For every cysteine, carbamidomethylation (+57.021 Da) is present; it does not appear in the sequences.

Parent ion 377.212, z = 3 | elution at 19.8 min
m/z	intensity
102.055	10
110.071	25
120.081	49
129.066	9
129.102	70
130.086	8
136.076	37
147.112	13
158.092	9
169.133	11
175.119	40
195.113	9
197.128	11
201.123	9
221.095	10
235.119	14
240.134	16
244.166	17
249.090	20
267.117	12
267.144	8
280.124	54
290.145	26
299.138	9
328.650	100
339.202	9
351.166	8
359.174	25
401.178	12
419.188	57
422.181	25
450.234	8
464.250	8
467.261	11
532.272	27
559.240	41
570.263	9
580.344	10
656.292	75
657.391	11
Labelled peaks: y1 = 175.119, y2 = 290.145, y3 = 419.188, y4 = 532.272, y1-NH3 = 158.092, y3-H2O = 401.178, b2-H2O = 240.134, b3-H2O = 339.202, b4-H2O = 467.261, b5-H2O = 580.344, a1 = 102.055
Possible sequences:
1. EKVQLIEDR: near certain, 99%
Mods: none; Formula: C48H84N14O17; Theoretical neutral mass: 1128.6139 Da; Share of listed intensity explained: 24%; Bonds covered: 4 of 8; Source protein: Spectrin beta chain, erythrocytic (SPTB, P11277); Residues: 1247-1255

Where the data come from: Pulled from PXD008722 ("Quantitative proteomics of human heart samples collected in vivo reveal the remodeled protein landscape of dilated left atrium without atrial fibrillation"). Derived from Homo sapiens. Deep label-free proteomics of cardiac biopsies taken during mitral valve surgery from patients with mitral valve regurgitation and dilated left atrium but no atrial fibrillation, comparing right atrium, left atrium and left ventricle. These runs cover only right atrial biopsies from three individuals, each pre-fractionated into 12 high-pH fractions. The peptides result from digestion with trypsin. Mass spectrometer: Q Exactive. Fragmentation method: HCD.